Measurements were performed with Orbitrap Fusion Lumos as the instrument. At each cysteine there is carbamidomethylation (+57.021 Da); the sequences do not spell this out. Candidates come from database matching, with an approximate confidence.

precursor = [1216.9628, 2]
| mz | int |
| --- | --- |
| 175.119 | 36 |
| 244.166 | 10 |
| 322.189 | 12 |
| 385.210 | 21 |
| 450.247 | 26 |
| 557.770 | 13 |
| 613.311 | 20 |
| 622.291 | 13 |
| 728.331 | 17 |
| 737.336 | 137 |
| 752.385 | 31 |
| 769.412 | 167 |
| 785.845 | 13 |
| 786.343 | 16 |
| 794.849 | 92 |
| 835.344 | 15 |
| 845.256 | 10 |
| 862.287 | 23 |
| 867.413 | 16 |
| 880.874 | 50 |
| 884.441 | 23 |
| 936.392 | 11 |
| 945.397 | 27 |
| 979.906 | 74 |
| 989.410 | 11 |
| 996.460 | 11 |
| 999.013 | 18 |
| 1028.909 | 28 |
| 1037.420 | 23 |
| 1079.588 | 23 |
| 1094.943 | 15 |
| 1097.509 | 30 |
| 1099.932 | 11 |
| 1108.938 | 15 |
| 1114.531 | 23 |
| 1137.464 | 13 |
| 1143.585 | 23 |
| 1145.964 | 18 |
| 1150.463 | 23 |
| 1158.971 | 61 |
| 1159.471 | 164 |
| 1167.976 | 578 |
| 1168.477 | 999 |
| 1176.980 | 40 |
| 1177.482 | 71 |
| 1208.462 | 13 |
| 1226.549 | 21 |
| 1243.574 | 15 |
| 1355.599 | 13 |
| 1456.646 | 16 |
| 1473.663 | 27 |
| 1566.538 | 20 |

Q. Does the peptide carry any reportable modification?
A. Yes, it carries phosphorylation on S4.

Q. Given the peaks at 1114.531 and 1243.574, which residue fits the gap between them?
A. The peaks are 129.043 apart, matching glutamate (E) with residue mass 129.043.

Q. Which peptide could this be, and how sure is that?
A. FNDS[+79.9663]EGDDTEETEDYRQFR
Match confidence: 0.99
Other possibilities: none

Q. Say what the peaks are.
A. y1 175.12, y2 322.19, y3 450.25, y9 2+ 622.29, y11-H2O 2+ 728.33, y11 2+ 737.34, y5-NH3 752.39, y5 769.41, y12-H2O 2+ 785.85, y12-NH3 2+ 786.34, y12 2+ 794.85, b8-H3PO4 862.29, y6-NH3 867.41, y14 2+ 880.87, y6 884.44, y15-H2O 2+ 936.39, y15 2+ 945.40, y16-H3PO4 2+ 979.91, y7-NH3 996.46, y17-H3PO4 2+ 1037.42, y8-NH3 1097.51, y8 1114.53, prec-H3PO4 2+ 1167.98, prec-H3PO4 2+ isotope 1168.48, prec-NH3 2+ 1208.46, y9-NH3 1226.55, y9 1243.57, y10-NH3 1355.60, y11-NH3 1456.65, y11 1473.66, b14-H3PO4 1566.54

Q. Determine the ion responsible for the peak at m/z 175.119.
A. m/z 175.119, ion y1, the last residue (R), charge 1+.